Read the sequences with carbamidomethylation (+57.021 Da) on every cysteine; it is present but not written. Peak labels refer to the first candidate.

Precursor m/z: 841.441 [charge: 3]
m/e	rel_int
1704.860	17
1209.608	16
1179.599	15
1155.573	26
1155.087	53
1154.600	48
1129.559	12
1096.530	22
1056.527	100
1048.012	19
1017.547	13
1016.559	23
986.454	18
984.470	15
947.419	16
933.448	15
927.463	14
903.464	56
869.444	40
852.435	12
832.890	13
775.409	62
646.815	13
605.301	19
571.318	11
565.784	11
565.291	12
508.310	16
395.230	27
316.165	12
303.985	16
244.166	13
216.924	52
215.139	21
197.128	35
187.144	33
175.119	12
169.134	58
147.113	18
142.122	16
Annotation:
175.119: y1 +R
775.409: y7
903.464: y8 +Q
1016.559: y9 +L
1179.599: y10 +Y
852.435: y15^2
1056.527: y19^2
1154.600: y21^2 +PV
215.139: b2 +LT
508.310: b5 +PVP
1048.012: y19-17^2
197.128: b2-18
187.144: a2
395.230: internal TPVP
605.301: internal PVPSSH
Best hit: LTPVPSSHPDLQAYLQGNTQISR 0.90
Chemical formula: C110H176N32O36; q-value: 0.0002; From protein: Exopolyphosphatase PRUNE1 (PRUNE1, Q5E9Y6); Protein positions: 326-348; Organism: Bos taurus; Order taken from the database: L1-T2, P3-V4, S6-H8, P9-A13, G17-S22

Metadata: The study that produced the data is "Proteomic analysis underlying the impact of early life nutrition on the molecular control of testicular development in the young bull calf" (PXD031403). The sample analysed here came from Bos taurus. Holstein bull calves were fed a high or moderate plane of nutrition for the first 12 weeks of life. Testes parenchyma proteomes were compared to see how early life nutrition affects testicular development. Recorded for this sample: material: testes parenchyma. Digestion was done with trypsin. Spectra were recorded on Q Exactive using HCD fragmentation.